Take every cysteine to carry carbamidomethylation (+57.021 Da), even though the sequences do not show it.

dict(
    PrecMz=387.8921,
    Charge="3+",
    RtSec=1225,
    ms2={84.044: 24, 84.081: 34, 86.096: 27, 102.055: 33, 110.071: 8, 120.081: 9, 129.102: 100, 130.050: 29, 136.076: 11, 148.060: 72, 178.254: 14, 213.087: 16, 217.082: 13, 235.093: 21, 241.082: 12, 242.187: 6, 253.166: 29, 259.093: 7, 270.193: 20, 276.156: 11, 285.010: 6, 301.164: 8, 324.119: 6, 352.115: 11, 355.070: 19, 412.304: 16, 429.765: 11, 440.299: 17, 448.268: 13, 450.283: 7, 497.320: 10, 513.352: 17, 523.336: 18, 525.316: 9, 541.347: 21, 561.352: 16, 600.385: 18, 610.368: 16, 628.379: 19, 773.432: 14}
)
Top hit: LRYKPDLKE (99%)
Molecular formula: C53H88N14O15; Calculated monoisotopic mass: 1160.6554 Da; Explained intensity: 45%; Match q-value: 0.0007; Neutral mass: 1160.654 Da; Order not shown by the fragments: L1-R2, Y3-K4, P5-D6
Annotated peaks: y1 at 148.060; immonium K-NH3 at 84.081; immonium E at 102.055; y1-H2O at 130.050; b2-NH3 at 253.166; immonium L/I at 86.096; immonium E-H2O at 84.044; b2 at 270.193; b4 at 561.352; b6 at 773.432; int. RYK at 448.268; immonium Y at 136.076; y2 at 276.156; y5²⁺ at 301.164

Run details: The sample was sourced from Homo sapiens. HA/SBP-tagged ACAD10 affinity-purified from HepG2 lysate with anti-HA or streptavidin beads; S-Trap digestion with trypsin/LysC; nano-LC reversed-phase C18 gradient; Orbitrap Fusion Lumos DDA with HCD, Orbitrap MS1/MS2; Proteome Discoverer Sequest search. Sample details: material: cell lysate affinity pull-down; extract: anti-HA pull-down. Instrument: Orbitrap Fusion Lumos, HCD.